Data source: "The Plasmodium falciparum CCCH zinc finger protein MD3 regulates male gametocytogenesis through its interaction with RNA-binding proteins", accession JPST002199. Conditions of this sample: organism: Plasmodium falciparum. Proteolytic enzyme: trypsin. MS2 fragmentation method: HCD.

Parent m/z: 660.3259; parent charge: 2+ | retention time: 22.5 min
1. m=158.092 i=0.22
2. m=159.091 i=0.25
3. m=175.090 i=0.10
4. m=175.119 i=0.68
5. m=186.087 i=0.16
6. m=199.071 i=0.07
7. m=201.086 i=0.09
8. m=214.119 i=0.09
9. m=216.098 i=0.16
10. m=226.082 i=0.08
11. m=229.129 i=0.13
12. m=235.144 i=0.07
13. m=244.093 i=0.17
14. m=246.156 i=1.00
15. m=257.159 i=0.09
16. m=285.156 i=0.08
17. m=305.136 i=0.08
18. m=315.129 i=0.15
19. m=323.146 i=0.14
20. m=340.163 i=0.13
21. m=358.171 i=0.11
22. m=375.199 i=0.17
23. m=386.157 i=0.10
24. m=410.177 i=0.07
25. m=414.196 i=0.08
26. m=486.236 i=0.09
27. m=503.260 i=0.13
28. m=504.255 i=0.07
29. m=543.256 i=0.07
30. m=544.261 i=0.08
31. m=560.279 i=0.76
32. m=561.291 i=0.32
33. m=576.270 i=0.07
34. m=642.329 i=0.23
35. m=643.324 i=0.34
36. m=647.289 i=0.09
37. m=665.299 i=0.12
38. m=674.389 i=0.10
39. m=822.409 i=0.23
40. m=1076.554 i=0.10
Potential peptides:
1) NESSDIISVNNK	0.90
Modified residues: none; Precursor error: +0.6 ppm; Explained intensity: 17%; Observed mass: 1318.637 Da; Order taken from the database: N1-E2, S3-I6, S8-V9, N10-K12
Interpreted peaks: 375.199 is y3 | 561.291 is y5 | 674.389 is y6 | 1076.554 is y10 | 244.093 is b2 | 358.171 is y3-NH3 | 226.082 is b2-H2O | 216.098 is a2